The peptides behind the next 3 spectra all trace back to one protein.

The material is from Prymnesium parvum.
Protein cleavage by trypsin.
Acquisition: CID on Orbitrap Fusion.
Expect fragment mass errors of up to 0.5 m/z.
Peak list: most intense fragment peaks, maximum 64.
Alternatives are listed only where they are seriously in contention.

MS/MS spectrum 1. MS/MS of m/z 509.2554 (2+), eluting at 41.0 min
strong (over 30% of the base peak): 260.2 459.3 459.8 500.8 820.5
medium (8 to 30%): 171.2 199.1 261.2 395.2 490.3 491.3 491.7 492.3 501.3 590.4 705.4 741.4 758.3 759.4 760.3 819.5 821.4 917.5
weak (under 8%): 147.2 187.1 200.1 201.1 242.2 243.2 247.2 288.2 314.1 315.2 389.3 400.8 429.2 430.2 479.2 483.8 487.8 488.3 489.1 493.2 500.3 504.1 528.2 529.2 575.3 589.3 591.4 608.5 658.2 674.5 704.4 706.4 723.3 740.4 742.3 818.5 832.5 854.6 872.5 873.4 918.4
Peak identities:
y_1: 147.2
a_2: 171.2
b_2: 199.1
y_2-H2O: 242.2
y_2: 260.2
b_3: 314.1
y_3: 389.3
b_4: 429.2
y_4: 490.3
precursor-H2O²⁺: 500.8
b_5: 528.2
y_5: 589.3
y_6: 704.4
b_7-H2O: 740.4
b_7: 758.3
y_7: 819.5
Candidates, best first: {"TPDDVTELK": "99%"}

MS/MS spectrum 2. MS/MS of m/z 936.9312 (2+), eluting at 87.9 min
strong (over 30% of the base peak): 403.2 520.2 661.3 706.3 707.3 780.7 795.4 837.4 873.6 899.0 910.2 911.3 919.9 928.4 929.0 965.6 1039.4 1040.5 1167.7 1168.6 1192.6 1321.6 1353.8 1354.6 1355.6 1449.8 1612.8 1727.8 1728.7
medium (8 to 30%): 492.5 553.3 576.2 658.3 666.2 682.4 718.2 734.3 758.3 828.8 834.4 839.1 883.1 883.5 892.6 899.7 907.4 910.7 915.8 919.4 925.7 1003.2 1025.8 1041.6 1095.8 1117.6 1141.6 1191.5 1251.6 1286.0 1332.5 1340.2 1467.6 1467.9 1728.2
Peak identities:
b_5: 520.2
y_4: 553.3
y_5: 682.4
b_6: 706.3
y_11²⁺: 734.3
y_6: 795.4
b_7: 834.4
y_7: 910.2
y_8: 1039.4
y_8+i: 1040.5
y_9: 1167.7
b_10: 1191.5
y_10: 1353.8
Candidates, best first: {"YGADLWKEDIEQYDK": "99%"}

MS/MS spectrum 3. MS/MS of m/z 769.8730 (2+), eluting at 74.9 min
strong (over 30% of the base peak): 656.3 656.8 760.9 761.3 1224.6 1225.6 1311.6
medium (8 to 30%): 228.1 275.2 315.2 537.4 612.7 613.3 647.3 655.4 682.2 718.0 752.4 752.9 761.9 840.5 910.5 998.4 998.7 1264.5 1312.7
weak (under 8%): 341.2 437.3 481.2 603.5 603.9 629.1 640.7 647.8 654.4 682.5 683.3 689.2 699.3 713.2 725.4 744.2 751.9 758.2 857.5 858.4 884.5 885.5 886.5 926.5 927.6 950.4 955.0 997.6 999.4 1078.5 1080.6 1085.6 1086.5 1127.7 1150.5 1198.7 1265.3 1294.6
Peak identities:
b_2: 228.1
y_2: 275.2
b_3: 315.2
y_4: 537.4
y_10²⁺: 612.7
y_11-H2O²⁺: 647.3
b_6: 655.4
y_11²⁺: 656.3
precursor-H2O²⁺: 760.9
y_7: 884.5
y_8: 998.7
y_9: 1127.7
y_10: 1224.6
y_10+i: 1225.6
b_11: 1264.5
b_11+i: 1265.3
y_11-NH3: 1294.6
y_11: 1311.6
y_11+i: 1312.7
Candidates, best first: {"NLSPENFAEFDKK": "99%"}

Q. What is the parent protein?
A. Thioredoxin domain-containing protein (AB1Y20_000819, A0AB34K6I6).

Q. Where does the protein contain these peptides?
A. NLSPENFAEFDKK (148-160), YGADLWKEDIEQYDK (161-175), TPDDVTELK (348-356).

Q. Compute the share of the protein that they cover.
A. The peptides include 37 of the 448 residues of the protein (8%).